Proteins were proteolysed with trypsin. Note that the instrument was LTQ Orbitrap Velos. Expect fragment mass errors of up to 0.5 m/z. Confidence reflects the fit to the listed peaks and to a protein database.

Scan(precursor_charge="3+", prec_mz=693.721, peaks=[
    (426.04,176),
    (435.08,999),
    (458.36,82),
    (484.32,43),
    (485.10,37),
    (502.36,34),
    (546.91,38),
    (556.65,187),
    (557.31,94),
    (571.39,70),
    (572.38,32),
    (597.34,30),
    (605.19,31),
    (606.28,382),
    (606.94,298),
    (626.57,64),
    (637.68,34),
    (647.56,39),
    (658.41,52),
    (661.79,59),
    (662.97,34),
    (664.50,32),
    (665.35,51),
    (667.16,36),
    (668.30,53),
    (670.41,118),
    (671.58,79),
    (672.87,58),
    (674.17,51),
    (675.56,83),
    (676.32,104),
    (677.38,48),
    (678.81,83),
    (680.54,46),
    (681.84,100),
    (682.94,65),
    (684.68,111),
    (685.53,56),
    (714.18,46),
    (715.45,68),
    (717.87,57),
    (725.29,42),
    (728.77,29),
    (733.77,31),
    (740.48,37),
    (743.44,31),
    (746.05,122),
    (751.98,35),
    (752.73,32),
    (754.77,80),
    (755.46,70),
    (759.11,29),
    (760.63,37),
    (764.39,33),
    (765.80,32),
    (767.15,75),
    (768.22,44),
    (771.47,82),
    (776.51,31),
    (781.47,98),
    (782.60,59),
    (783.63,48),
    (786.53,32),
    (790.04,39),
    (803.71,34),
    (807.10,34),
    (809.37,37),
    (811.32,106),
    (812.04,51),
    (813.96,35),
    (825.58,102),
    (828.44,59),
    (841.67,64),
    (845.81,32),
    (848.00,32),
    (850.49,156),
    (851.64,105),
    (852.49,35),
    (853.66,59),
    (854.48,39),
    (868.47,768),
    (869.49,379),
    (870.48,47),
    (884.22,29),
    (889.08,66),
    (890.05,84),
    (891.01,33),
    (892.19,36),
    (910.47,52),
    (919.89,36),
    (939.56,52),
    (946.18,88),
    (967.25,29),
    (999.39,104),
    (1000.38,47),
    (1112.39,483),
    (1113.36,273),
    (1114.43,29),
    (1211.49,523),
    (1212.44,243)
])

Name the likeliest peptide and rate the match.
LGLGDIDEDALVPTVIPTLK
Match confidence: firm, 99%

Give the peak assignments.
458.36 y4+ | 571.39 y5+ | 670.41 y6+ | 771.47 y7+ | 868.47 y8+ | 435.08 y8++ | 999.39 b10+ | 1112.39 b11+ | 556.65 b11++ | 1211.49 b12+ | 606.28 b12++ | 754.77 b15++ | 811.32 b16++ | 850.49 y8-H2O+ | 946.18 y18-H2O++ | 746.05 b15-H2O++ | 572.38 y5+ isotope | 851.64 y8-H2O+ isotope | 869.49 y8+ isotope | 1000.38 b10+ isotope | 1113.36 b11+ isotope | 1212.44 b12+ isotope

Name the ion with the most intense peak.
Ion: y8++. m/z: 435.08. Corresponds to the last 8 residues (PTVIPTLK), charge 2+.

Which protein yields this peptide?
RCC1-like domain-containing protein (BEMITA_LOCUS8059, A0A9P0G296), residues 341 to 360.

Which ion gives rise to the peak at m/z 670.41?
m/z 670.41 is assigned as y6+, that is, the last 6 residues (VIPTLK), charge 1+.

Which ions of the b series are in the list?
b10, b11, b12, b15 and b16.